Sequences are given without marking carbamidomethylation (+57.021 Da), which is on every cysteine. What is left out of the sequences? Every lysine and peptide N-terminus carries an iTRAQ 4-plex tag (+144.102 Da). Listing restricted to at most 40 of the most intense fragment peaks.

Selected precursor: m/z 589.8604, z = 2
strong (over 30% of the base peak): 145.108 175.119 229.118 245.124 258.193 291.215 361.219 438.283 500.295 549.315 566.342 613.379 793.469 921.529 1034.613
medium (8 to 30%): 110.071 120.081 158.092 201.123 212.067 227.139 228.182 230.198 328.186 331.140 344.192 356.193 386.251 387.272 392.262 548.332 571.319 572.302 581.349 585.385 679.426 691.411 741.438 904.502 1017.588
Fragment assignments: 291.215 -> y1 +K | 438.283 -> y2 +F | 566.342 -> y3 +Q | 679.426 -> y4 +I | 793.469 -> y5 +N | 921.529 -> y6 +Q | 258.193 -> b1 +L | 386.251 -> b2 +Q | 500.295 -> b3 +N | 613.379 -> b4 +I | 741.438 -> b5 +Q | 548.332 -> y3-18 | 549.315 -> y3-17 | 904.502 -> y6-17 | 230.198 -> a1 | 585.385 -> a4 | 581.349 -> prec-17(2+) | 356.193 -> internal-QNI | 120.081 -> F immonium | 145.108 -> tag ion
Interpretation: LQNIQFK
Chance of being right: 0.99
Chemical formula: C49[13C]6H91N13[15N]2O13 | Precursor error: -0.0 ppm | Explained intensity: 60% | From protein: Short-chain specific acyl-CoA dehydrogenase, mitochondrial (Acads, Q07417) | Measured neutral mass: 1177.706 Da

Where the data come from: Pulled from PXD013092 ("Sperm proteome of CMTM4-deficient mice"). The sample comes from Mus musculus. Sample conditions: material: sperm; itraq mix: Cmtm4 knockout and wild type. Peptides were produced with trypsin as the protease. Instrument used: Q Exactive.